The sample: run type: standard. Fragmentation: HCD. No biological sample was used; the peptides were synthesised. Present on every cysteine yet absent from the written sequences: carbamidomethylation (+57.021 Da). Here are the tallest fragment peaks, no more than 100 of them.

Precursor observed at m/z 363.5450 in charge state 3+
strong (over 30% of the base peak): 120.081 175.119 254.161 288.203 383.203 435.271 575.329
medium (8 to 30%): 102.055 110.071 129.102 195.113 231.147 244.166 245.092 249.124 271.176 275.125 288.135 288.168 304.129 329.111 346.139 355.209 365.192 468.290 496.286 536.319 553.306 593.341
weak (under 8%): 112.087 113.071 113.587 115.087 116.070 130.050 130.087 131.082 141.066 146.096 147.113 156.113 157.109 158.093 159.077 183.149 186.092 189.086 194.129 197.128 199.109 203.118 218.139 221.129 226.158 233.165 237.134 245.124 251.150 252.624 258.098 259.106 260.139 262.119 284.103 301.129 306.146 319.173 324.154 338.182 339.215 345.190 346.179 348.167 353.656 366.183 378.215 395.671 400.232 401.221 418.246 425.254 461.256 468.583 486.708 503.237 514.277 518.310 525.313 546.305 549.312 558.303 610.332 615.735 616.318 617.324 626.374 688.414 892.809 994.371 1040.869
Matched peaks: 175.119 -> y1; 288.203 -> y2; 435.271 -> y3; 218.139 -> y3^2+; 536.319 -> y4; 593.341 -> y5; 254.161 -> b2; 383.203 -> b3; 496.286 -> b4; 553.306 -> b5; 401.221 -> b7^2+; 157.109 -> y1-H2O; 158.093 -> y1-NH3; 271.176 -> y2-NH3; 418.246 -> y3-NH3; 518.310 -> y4-H2O; 575.329 -> y5-H2O; 288.168 -> y5-H2O^2+; 688.414 -> y6-H2O; 237.134 -> b2-NH3; 365.192 -> b3-H2O; 355.209 -> a3; 468.290 -> a4; 525.313 -> a5; 131.082 -> int. GT-CO; 141.066 -> int. GT-H2O; 159.077 -> int. GT; 221.129 -> int. TF-CO; 249.124 -> int. TF; 288.135 -> int. GTF-H2O; 306.146 -> int. GTF; 102.055 -> imm E; 112.087 -> imm R-NH3; 120.081 -> imm F
Proposed peptides:
  RPEIGTFLR | very high, 99%
Elemental formula: C49H81N15O13
Calculated monoisotopic mass: 1087.6138 Da
Explained intensity: 64%
Backbone bonds with an ion: 7 of 8